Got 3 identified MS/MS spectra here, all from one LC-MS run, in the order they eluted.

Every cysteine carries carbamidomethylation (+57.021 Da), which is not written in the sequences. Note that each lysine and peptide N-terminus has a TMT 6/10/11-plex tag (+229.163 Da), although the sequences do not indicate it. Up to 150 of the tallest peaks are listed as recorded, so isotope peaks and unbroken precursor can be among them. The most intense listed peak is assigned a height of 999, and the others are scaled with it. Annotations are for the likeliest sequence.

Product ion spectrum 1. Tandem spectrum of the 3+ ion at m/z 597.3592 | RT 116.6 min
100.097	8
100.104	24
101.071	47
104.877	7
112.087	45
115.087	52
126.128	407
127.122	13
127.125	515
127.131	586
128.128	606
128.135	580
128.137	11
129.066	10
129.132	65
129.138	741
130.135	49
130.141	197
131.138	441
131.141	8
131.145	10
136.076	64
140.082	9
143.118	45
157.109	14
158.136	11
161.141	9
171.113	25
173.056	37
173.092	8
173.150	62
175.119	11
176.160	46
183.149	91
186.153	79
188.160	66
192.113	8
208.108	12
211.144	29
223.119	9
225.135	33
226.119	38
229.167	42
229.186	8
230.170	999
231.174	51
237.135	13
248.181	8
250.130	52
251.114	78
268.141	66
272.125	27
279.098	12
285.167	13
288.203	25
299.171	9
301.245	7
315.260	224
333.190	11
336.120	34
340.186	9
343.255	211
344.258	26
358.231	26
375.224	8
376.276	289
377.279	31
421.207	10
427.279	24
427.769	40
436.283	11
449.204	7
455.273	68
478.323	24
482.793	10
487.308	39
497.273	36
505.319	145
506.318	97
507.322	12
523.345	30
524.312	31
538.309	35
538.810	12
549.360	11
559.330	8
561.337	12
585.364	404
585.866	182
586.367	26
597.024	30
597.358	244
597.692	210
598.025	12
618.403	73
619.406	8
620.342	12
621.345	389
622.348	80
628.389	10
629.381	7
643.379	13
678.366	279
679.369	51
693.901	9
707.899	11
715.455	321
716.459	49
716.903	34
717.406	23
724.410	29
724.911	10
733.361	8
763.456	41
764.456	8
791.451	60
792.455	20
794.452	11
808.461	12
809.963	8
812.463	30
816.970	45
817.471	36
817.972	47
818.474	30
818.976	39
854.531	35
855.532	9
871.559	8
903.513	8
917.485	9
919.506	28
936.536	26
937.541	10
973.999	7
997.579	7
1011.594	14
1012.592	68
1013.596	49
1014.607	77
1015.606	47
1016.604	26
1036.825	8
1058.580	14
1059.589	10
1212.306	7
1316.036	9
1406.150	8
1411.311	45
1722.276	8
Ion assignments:
376.28: y1
505.32: y2
618.40: y3
715.46: y4
358.23: y4++
871.56: y5
436.28: y5++
585.36: y8++
724.41: y10++
343.26: b1
621.35: b3
678.37: b4
791.45: b5
919.51: b6
538.31: b7++
643.38: b9++
707.90: b10++
487.31: y2-H2O
854.53: y5-NH3
427.28: y5-H2O++
427.77: y5-NH3++
1058.58: b7-NH3
315.26: a1
478.32: a2
763.46: a5
597.36: p+++
143.12: int(GI-CO)
171.11: int(GI)
173.06: int(DG)
183.15: int(PL-CO)
211.14: int(PL)
279.10: int(YD)
285.17: int(QR)
299.17: int(GIQ)
336.12: int(YDG)
340.19: int(PLE)
449.20: int(YDGI)
455.27: int(GIQR)
101.07: imm(Q)
112.09: imm(R-NH3)
136.08: imm(Y)
230.17: intact tag
126.13: reporter ion
127.12: reporter ion
127.13: reporter ion
127.13: reporter ion
128.13: reporter ion
128.14: reporter ion
128.14: reporter ion
129.13: reporter ion
129.14: reporter ion
130.14: reporter ion
130.14: reporter ion
131.14: reporter ion
131.14: reporter ion
131.15: reporter ion
231.17: intact tag 13C
344.26: b1 13C
377.28: y1 13C
506.32: y2 13C
507.32: y2 13C2
538.81: b7++ 13C
585.87: y8++ 13C
586.37: y8++ 13C2
597.69: p+++ 13C
598.03: p+++ 13C2
619.41: y3 13C
622.35: b3 13C
679.37: b4 13C
716.46: y4 13C
724.91: y10++ 13C
764.46: a5 13C
792.46: b5 13C
855.53: y5-NH3 13C
1059.59: b7-NH3 13C
Leading candidate: IYDGIQRPLEK
Reliability: 0.99
Other contenders: none close
Chemical formula: C76[13C]8H138N18[15N]2O22; Calculated mass: 1789.0504 Da; Cleavages seen: 9 of 10

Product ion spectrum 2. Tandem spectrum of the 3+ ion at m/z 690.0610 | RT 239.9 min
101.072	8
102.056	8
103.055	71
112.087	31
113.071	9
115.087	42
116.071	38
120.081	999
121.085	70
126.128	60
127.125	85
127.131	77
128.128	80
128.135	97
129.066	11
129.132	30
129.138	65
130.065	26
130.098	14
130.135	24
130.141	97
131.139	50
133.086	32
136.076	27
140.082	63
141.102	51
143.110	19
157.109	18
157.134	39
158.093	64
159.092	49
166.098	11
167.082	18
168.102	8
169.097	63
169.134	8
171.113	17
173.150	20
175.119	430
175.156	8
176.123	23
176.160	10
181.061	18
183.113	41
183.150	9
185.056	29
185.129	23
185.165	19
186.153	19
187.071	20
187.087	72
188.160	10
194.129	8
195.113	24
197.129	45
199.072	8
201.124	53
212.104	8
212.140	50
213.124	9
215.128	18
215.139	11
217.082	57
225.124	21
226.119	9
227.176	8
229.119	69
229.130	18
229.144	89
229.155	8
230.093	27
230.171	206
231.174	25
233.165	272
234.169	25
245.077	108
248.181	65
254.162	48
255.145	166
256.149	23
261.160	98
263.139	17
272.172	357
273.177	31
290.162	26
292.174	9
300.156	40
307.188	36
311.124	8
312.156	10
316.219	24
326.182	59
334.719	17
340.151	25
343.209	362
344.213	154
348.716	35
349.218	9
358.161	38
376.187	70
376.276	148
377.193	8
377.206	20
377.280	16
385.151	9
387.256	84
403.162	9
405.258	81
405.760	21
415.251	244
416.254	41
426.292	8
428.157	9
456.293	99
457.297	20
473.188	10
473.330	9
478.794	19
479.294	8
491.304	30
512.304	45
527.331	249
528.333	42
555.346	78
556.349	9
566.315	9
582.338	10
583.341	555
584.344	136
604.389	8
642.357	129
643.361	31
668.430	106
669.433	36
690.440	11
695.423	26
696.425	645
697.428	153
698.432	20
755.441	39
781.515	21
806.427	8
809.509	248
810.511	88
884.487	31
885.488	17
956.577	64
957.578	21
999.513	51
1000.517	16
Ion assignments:
175.12: y1
272.17: y2
343.21: y3
456.29: y4
527.33: y5
642.36: y6
755.44: y7
884.49: y8
999.51: y9
415.25: b2
512.30: b3
583.34: b4
696.43: b5
809.51: b6
956.58: b7
157.11: y1-H2O
158.09: y1-NH3
254.16: y2-H2O
255.15: y2-NH3
326.18: y3-NH3
566.32: b4-NH3
316.22: a1
387.26: a2
555.35: a4
668.43: a5
781.52: a6
141.10: int(AP-CO)
157.13: int(AI-CO)
169.10: int(AP)
185.13: int(AI)
187.07: int(DA)
201.12: int(ID-CO)
217.08: int(DE-CO)
227.18: int(II)
229.12: int(ID)
233.17: int(IF-CO)
245.08: int(DE)
261.16: int(IF)
300.16: int(IDA)
340.15: int(IDE-H2O)
358.16: int(IDE)
376.19: int(FID)
473.19: int(DEID)
102.06: imm(E)
112.09: imm(R-NH3)
120.08: imm(F)
230.17: intact tag
126.13: reporter ion
127.13: reporter ion
127.13: reporter ion
128.13: reporter ion
128.14: reporter ion
129.13: reporter ion
129.14: reporter ion
130.14: reporter ion
130.14: reporter ion
131.14: reporter ion
121.09: imm(F) 13C
176.12: y1 13C
231.17: intact tag 13C
234.17: int(IF-CO) 13C
256.15: y2-NH3 13C
273.18: y2 13C
344.21: y3 13C
377.19: int(FID) 13C
416.25: b2 13C
457.30: y4 13C
528.33: y5 13C
556.35: a4 13C
584.34: b4 13C
643.36: y6 13C
669.43: a5 13C
697.43: b5 13C
698.43: b5 13C2
810.51: b6 13C
885.49: y8 13C
957.58: b7 13C
1000.52: y9 13C
Leading candidate: NAPAIIFIDEIDAIAPR
Reliability: 0.99
Other contenders: none close
Chemical formula: C92[13C]4H155N22[15N]O27; Calculated mass: 2067.1567 Da; Cleavages seen: 15 of 16

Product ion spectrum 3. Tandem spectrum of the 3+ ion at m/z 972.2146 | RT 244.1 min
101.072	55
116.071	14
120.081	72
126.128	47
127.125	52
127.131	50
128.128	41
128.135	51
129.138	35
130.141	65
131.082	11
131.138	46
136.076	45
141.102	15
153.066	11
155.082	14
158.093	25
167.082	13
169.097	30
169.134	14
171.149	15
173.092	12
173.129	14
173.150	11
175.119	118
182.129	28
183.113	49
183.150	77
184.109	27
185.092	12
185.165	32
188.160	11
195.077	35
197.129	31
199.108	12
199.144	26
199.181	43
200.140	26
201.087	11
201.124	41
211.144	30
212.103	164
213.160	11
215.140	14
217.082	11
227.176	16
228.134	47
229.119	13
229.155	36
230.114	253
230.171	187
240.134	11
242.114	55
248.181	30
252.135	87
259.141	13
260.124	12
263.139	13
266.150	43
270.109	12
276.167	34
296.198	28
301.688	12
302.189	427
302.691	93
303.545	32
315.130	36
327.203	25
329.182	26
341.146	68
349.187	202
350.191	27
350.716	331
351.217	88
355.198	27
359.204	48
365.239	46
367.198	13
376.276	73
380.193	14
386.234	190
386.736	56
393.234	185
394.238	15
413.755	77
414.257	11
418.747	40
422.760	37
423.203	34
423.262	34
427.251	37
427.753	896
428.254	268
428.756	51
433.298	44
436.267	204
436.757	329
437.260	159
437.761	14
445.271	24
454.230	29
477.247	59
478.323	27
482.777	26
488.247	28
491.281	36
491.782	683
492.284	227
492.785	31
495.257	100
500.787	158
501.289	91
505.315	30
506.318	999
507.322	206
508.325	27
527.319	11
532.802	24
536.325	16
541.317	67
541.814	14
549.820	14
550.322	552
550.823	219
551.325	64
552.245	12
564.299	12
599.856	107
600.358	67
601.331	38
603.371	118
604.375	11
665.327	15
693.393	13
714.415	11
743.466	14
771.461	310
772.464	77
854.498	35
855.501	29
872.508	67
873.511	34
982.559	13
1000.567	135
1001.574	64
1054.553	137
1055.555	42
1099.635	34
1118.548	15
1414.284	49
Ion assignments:
175.12: y1
276.17: y2
423.20: y3
212.10: y3++
552.25: y4
665.33: y5
454.23: y7++
1118.55: y9
393.23: b1
506.32: b2
603.37: b3
771.46: b5
872.51: b6
1000.57: b7
1099.64: b8
158.09: y1-NH3
259.14: y2-NH3
359.20: y3-CH4SO
488.25: y4-CH4SO
601.33: y5-CH4SO
714.42: y6-CH4SO
1054.55: y9-CH4SO
854.50: b6-H2O
982.56: b7-H2O
365.24: a1
478.32: a2
743.47: a5
242.11: int(SAT-H2O)
260.12: int(SAT)
266.15: int(PPA)
327.20: int(QVV)
329.18: int(TQV)
341.15: int(PNE)
367.20: int(PPAT)
495.26: int(PPATQ)
101.07: imm(Q)
136.08: imm(Y)
230.17: intact tag
126.13: reporter ion
127.13: reporter ion
127.13: reporter ion
128.13: reporter ion
128.14: reporter ion
129.14: reporter ion
130.14: reporter ion
131.14: reporter ion
394.24: b1 13C
507.32: b2 13C
508.33: b2 13C2
604.38: b3 13C
772.46: b5 13C
855.50: b6-H2O 13C
873.51: b6 13C
1001.57: b7 13C
1055.56: y9-CH4SO 13C
Leading candidate: YLPPATQVVLISATLPNEILEM[Oxidation]TR
Reliability: 0.99
Other contenders: none close
Chemical formula: C129[13C]4H221N30[15N]O39S; Calculated mass: 2913.6088 Da; Cleavages seen: 14 of 23; From protein: RNA helicase (EMIHUDRAFT_451926, R1BUL9); Taxon: Emiliania huxleyi

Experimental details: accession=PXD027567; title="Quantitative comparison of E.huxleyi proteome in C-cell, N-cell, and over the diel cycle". Source organism: Emiliania huxleyi. Proteins were subjected to digestion with trypsin. Spectra were acquired by HCD fragmentation; the instrument was Q Exactive HF.